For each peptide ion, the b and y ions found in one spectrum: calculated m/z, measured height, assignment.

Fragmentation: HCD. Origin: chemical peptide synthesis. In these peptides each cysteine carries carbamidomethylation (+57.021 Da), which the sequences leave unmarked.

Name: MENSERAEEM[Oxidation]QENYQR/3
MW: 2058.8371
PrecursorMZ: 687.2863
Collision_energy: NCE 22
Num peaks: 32
175.119 4 y1
261.090 32 b2
303.178 3 y2
375.133 6 b3
419.196 1 y6^2+
462.165 1 b4
466.241 3 y3
474.198 7 b8^2+
492.714 8 y7^2+
538.719 3 b9^2+
557.235 4 y8^2+
580.284 11 y4
612.237 10 b10^2+
621.756 1 y9^2+
657.275 2 y10^2+
676.266 12 b11^2+
709.326 12 y5
735.326 6 y11^2+
740.788 11 b12^2+
797.809 4 b13^2+
799.847 11 y12^2+
837.385 11 y6
843.363 21 y13^2+
879.341 5 b14^2+
900.384 100 y14^2+
943.370 1 b15^2+
947.389 7 b8
964.906 39 y15^2+
984.420 4 y7
1076.431 6 b9
1113.463 3 y8
1223.467 2 b10

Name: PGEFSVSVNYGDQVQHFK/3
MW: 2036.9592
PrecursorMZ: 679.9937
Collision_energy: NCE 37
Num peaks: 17
147.113 54 y1
155.081 54 b2
284.124 100 b3
294.181 31 y2
431.193 30 b4
431.240 47 y3
518.225 23 b5
559.299 27 y4
617.293 21 b6
658.367 13 y5
704.325 22 b7
901.453 15 y7
917.436 14 b9
958.474 35 y8
1121.537 13 y9
1235.580 17 y10
1421.681 12 y12

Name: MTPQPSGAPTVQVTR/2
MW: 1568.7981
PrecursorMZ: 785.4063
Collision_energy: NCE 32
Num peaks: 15
233.095 2 b2
276.167 1 y2
400.735 3 y7^2+
458.207 3 b4
503.294 2 y4
556.807 13 y11^2+
669.362 6 y13^2+
719.886 2 y14^2+
800.462 19 y7
871.500 2 y8
928.521 6 y9
1015.553 6 y10
1112.606 100 y11
1240.664 3 y12
1337.717 4 y13

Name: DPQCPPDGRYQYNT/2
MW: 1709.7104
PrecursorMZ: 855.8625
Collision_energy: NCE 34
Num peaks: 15
120.066 3 y1
213.087 18 b2
234.108 6 y2
341.146 51 b3
397.172 1 y3
501.176 32 b4
557.252 3 y9^2+
598.229 2 b5
605.778 33 y10^2+
844.395 2 y6
901.416 40 y7
1016.443 10 y8
1113.496 27 y9
1210.549 100 y10
1370.579 15 y11

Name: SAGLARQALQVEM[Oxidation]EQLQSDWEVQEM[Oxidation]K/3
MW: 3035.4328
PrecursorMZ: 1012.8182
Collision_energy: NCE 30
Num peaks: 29
147.113 14 y1
159.076 3 b2
216.098 12 b3
294.148 28 y2
423.191 23 y3
498.783 30 b10^2+
548.317 6 b11^2+
551.249 48 y4
556.320 12 b6
612.838 13 b12^2+
650.318 39 y5
684.379 11 b7
686.356 15 b13^2+
750.877 14 b14^2+
755.416 39 b8
779.360 20 y6
814.907 13 b15^2+
868.500 75 b9
871.449 15 b16^2+
965.440 25 y7
996.559 100 b10
1080.467 19 y8
1095.627 87 b11
1167.499 63 y9
1224.670 50 b12
1295.557 26 y10
1371.705 7 b13
1408.641 18 y11
1500.748 12 b14

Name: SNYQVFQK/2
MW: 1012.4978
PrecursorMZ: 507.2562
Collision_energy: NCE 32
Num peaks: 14
147.113 32 y1
202.082 100 b2
275.171 32 y2
325.187 1 y5^2+
365.146 40 b3
406.719 5 y6^2+
422.240 76 y3
493.204 5 b4
521.308 71 y4
592.273 3 b5
649.367 34 y5
739.341 1 b6
812.430 61 y6
926.473 3 y7

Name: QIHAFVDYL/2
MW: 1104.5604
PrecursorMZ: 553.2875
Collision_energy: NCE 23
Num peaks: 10
132.102 48 y1
295.165 36 y2
379.209 5 b3
406.208 13 b7^2+
410.192 6 y3
487.740 14 b8^2+
597.314 11 b5
696.383 21 b6
811.410 100 b7
974.473 62 b8

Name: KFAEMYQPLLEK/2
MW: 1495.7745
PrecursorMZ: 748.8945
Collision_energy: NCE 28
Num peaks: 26
147.113 24 y1
276.155 27 y2
347.208 13 b3
389.239 27 y3
449.710 6 b7^2+
476.250 12 b4
498.236 12 b8^2+
502.324 3 y4
554.778 5 b9^2+
599.376 81 y5
607.291 16 b5
611.313 3 y10^2+
611.320 3 b10^2+
675.842 2 b11^2+
684.847 3 y11^2+
727.435 12 y6
770.354 14 b6
890.498 35 y7
898.413 42 b7
1021.539 37 y8
1108.550 23 b9
1150.581 29 y9
1221.618 100 y10
1221.634 100 b10
1350.676 15 b11
1368.687 54 y11

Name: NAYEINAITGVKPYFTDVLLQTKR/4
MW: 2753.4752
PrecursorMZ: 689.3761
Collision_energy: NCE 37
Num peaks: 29
175.119 44 y1
186.087 87 b2
303.214 6 y2
323.206 11 y5^2+
349.151 43 b3
379.748 9 y6^2+
404.262 24 y3
478.193 15 b4
532.320 52 y4
537.319 4 y9^2+
591.277 11 b5
610.854 4 y10^2+
622.688 5 y16^3+
645.404 68 y5
740.912 24 y12^2+
758.488 54 y6
804.959 28 y13^2+
857.557 33 y7
883.004 10 y15^2+
933.528 35 y16^2+
972.584 22 y8
990.070 14 y17^2+
1025.588 10 y18^2+
1073.631 28 y9
1082.610 14 y19^2+
1220.700 21 y10
1383.763 13 y11
1480.816 100 y12
1608.911 10 y13

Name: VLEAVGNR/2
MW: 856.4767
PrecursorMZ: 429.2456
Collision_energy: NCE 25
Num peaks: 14
175.119 1 y1
213.160 33 b2
223.130 2 y4^2+
289.162 1 y2
323.169 1 y6^2+
342.202 7 b3
346.183 21 y3
379.711 4 y7^2+
413.239 5 b4
445.252 16 y4
512.308 1 b5
516.289 35 y5
645.331 100 y6
758.416 12 y7